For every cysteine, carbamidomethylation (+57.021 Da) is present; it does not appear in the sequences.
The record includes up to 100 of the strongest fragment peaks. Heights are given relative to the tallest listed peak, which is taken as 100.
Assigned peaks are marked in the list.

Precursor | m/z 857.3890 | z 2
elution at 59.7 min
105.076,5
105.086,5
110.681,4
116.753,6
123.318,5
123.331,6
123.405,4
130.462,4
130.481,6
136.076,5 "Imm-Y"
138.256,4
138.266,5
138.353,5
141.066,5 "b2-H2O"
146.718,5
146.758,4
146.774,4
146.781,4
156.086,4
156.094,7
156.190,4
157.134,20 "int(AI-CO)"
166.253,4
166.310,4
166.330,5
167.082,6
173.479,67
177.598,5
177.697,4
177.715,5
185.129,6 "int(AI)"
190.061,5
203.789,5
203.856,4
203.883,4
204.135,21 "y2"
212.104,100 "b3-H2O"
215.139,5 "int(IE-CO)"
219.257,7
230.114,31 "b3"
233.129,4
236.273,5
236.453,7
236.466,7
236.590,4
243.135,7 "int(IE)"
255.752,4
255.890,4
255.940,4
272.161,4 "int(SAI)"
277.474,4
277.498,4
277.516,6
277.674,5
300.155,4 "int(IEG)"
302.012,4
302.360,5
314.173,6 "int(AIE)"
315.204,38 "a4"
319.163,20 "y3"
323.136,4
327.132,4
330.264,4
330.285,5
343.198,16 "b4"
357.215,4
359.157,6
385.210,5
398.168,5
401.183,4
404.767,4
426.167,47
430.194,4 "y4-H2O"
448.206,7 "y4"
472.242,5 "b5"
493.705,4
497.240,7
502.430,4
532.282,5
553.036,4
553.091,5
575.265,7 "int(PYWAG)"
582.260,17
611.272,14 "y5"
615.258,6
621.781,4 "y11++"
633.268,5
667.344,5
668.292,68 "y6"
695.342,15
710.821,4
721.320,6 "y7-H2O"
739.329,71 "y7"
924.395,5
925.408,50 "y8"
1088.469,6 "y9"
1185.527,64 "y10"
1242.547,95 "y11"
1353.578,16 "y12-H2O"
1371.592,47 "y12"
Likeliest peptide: ASAIEGPYWAGYEDGK
Conf.: 0.99
Mods: none
Monoisotopic mass: 1712.7682 Da
Matched intensity: 62%
Bonds covered: 12 of 15
Organism: Nitratidesulfovibrio vulgaris
Measured neutral mass: 1712.763 Da
Order not fixed by the main ion series: A1-A3, G15-K16

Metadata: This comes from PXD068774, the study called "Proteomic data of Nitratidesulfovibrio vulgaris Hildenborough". Source species: Nitratidesulfovibrio vulgaris str. Hildenborough. Sample conditions: strain: Hildenborough DSM 644; material: whole cell pellet; treatment: no sulfamethoxazole; dose: 0 µM; medium: hydrogen, acetate, sulfate; time: day 31, late stationary phase; extract: tryptic digest of crude extract. The digest was prepared with trypsin. Fragmentation by HCD; spectra measured on Orbitrap Fusion.